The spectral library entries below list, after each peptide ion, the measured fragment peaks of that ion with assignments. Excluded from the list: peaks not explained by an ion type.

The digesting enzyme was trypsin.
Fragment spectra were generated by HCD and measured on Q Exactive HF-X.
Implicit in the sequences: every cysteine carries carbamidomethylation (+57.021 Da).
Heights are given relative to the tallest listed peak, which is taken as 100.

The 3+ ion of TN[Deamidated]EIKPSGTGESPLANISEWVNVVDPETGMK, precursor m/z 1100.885
129.104(28%) = y1-H2O+ | 147.115(6%) = y1+
159.094(18%) = immonium W | 183.152(4%) = internal PL-CO
200.142(5%) = internal NI-CO | 211.147(5%) = internal PL
214.121(5%) = internal VN | 217.085(9%) = b2+
228.137(5%) = internal NI | 242.190(5%) = internal IK
282.185(5%) = internal PLA | 335.179(9%) = y3+
346.129(30%) = b3+ | 396.228(10%) = internal PLAN
400.204(5%) = internal WVN | 403.165(7%) = internal SEW
431.219(7%) = a4+ | 436.229(14%) = y4+
459.214(21%) = b4+ | 509.315(5%) = internal PLANI
529.232(5%) = internal PSGTGE | 587.313(6%) = b5+
596.348(4%) = internal PLANIS | 662.326(100%) = y6+
742.375(6%) = b15++ | 777.355(43%) = y7+
790.395(4%) = b16-H2O++ | 790.892(5%) = b16-NH3++
799.399(12%) = b16++ | 847.436(4%) = b17-NH3++
855.941(20%) = b17++ | 876.424(56%) = y8+
890.948(4%) = b18-NH3++ | 899.461(4%) = b18++
929.468(4%) = b9+ | 954.974(6%) = b19-H2O++
963.982(6%) = b19++ | 975.493(19%) = y9+
1057.022(6%) = b20++ | 1057.524(8%) = b20++ M+1
1072.516(4%) = y10-NH3+ | 1089.538(71%) = y10+
1097.542(4%) = b21-H2O++ | 1106.559(7%) = b21++
1115.535(7%) = b11+ | 1184.561(5%) = b12-H2O+
1188.608(31%) = y11+ | 1202.569(17%) = b12+
1204.597(5%) = b23-NH3++ | 1213.122(6%) = b23++
1374.691(17%) = y12+ | 1412.714(5%) = b14+
1483.750(8%) = b15+ | 1503.739(5%) = y13+
1590.770(17%) = y14+ | 1597.802(4%) = b16+
1710.868(5%) = b17+
Est. probability: 98%

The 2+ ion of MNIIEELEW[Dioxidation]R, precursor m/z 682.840
104.055(20%) = immonium M | 175.122(4%) = y1+
199.183(7%) = internal II-CO | 200.142(8%) = internal NI-CO
215.142(2%) = internal IE-CO | 218.099(5%) = a2+
227.179(5%) = internal II | 228.138(6%) = internal NI
229.068(8%) = b2-NH3+ | 243.137(3%) = internal IE
246.094(100%) = b2+ | 331.185(3%) = a3+
341.222(2%) = internal NII | 342.152(2%) = b3-NH3+
359.179(43%) = b3+ | 376.166(4%) = y2-NH3+
393.193(10%) = y2+ | 444.271(3%) = a4+
472.268(3%) = b4+ | 522.236(9%) = y3+
635.323(12%) = y4+ | 746.351(3%) = y5-H2O+
764.367(24%) = y5+ | 875.394(6%) = y6-H2O+
893.412(64%) = y6+ | 1006.496(53%) = y7+
1119.585(15%) = y8+ | 1233.625(4%) = y9+
Est. probability: 90%

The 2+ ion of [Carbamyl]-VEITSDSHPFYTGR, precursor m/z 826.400
110.073(7%) = immonium H | 115.088(18%) = a1+
120.083(30%) = immonium F | 143.083(38%) = b1+
175.121(10%) = y1+ | 215.142(8%) = internal IT
225.101(4%) = internal SH | 232.143(7%) = y2+
272.128(77%) = b2+ | 326.175(4%) = internal EIT-H2O
333.193(15%) = y3+ | 344.186(4%) = internal EIT
357.217(9%) = a3+ | 385.213(29%) = b3+
468.252(6%) = b4-H2O+ | 482.740(8%) = y8++
486.264(17%) = b4+ | 496.258(12%) = y4+
555.286(5%) = b5-H2O+ | 583.770(6%) = y10++
625.290(4%) = y11-H2O++ | 634.301(23%) = y11++
643.328(6%) = y5+ | 681.836(4%) = y12-H2O++
690.841(24%) = y12++ | 740.382(100%) = y6+
746.357(6%) = y13-H2O++ | 746.848(4%) = y13-NH3++
755.364(28%) = y13++ | 817.393(12%) = prec-H2O++
817.887(27%) = prec-NH3++ | 877.446(19%) = y7+
884.417(7%) = a8+ | 894.409(8%) = b8-H2O+
912.414(9%) = b8+ | 964.473(23%) = y8+
1079.511(14%) = y9+ | 1166.539(34%) = y10+
1267.585(59%) = y11+ | 1380.663(10%) = y12+
Est. probability: 85%